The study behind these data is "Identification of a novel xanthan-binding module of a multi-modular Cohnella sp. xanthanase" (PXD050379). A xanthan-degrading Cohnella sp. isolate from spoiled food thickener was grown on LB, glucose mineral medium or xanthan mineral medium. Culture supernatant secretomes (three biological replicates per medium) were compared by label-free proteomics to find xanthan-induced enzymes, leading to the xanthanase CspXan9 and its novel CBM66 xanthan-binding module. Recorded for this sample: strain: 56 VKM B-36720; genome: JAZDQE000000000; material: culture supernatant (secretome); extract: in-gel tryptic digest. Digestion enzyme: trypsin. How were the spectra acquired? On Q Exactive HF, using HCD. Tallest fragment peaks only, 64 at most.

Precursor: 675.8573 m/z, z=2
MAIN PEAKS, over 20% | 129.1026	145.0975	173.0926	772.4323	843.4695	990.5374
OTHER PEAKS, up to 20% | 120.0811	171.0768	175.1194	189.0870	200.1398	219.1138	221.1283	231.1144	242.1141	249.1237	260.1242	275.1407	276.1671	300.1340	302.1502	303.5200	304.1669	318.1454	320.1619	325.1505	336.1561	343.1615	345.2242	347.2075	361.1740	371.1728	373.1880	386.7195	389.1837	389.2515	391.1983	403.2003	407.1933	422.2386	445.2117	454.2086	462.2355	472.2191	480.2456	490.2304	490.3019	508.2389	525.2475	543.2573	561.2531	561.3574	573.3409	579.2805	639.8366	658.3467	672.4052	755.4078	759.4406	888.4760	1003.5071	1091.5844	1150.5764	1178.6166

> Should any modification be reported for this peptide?
None.

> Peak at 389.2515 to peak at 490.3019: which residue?
The spacing of 101.0504 matches threonine (T), whose residue mass is 101.0477.

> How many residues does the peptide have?
Its length is 13 residues.

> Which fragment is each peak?
120.0811 [imm(F)], 145.0975 [a2], 171.0768 [int(ST-H2O)], 173.0926 [b2], 175.1194 [y1], 189.0870 [int(ST)], 219.1138 [int(FA)], 221.1283 [int(TF-CO)], 231.1144 [int(TF-H2O)], 242.1141 [b3-H2O], 249.1237 [int(TF)], 260.1242 [b3], 276.1671 [y2], 302.1502 [int(TFA-H2O)], 318.1454 [int(STF-H2O)], 320.1619 [int(TFA)], 336.1561 [int(STF)], 343.1615 [b4-H2O], 361.1740 [b4], 386.7195 [y7++], 389.2515 [y3], 407.1933 [int(ASTF)], 422.2386 [y8++], 480.2456 [a5], 490.2304 [b5-H2O], 490.3019 [y4], 508.2389 [b5], 579.2805 [b6], 658.3467 [y6-NH3], 755.4078 [y7-NH3], 772.4323 [y7], 843.4695 [y8], 990.5374 [y9], 1091.5844 [y10], 1178.6166 [y11]

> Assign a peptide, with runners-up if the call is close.
TASTFAPNATITR
Assignment confidence: near certain

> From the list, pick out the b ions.
b2, b3, b4, b5 and b6.